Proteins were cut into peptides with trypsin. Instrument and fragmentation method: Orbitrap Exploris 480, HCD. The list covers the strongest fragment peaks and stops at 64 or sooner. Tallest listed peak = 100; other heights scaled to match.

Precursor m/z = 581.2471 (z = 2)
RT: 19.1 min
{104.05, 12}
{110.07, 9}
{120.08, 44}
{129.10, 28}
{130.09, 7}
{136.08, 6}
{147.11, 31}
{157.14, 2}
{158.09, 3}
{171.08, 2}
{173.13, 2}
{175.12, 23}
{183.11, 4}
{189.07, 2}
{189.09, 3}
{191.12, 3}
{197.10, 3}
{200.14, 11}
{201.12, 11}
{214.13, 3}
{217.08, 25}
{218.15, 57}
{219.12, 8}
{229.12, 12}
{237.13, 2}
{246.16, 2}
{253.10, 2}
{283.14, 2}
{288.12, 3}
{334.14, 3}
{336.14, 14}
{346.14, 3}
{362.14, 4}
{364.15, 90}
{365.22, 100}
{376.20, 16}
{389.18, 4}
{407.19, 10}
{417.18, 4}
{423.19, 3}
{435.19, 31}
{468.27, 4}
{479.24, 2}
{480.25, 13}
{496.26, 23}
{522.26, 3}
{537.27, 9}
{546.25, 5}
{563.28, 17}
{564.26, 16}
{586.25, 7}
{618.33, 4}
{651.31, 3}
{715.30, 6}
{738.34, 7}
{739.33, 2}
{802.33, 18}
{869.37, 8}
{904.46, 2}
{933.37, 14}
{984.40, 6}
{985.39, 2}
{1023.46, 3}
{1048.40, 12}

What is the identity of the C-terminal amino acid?
Lysine (K).

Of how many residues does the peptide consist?
9 residues in total.

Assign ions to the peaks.
y1 at 147.11; y3 at 423.19; y4 at 586.25; y5 at 715.30; y6 at 802.33; y7 at 933.37; y8 at 1048.40; b2 at 229.12; y1-H2O at 129.10; y1-NH3 at 130.09; y4-CH4SO at 522.26; y6-CH4SO at 738.34; y7-CH4SO at 869.37; y8-CH4SO at 984.40; a2 at 201.12; imm M at 104.05; imm Y at 136.08

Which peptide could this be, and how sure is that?
LDMSEYM[Oxidation]EK (confidence 99%)

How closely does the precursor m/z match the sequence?
We calculate m/z 581.2438, so the error is +5.8 ppm.

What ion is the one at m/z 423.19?
The ion y3 accounts for m/z 423.19: the last 3 residues (MEK), charge 1+.

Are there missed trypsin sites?
There are none.

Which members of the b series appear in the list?
b2.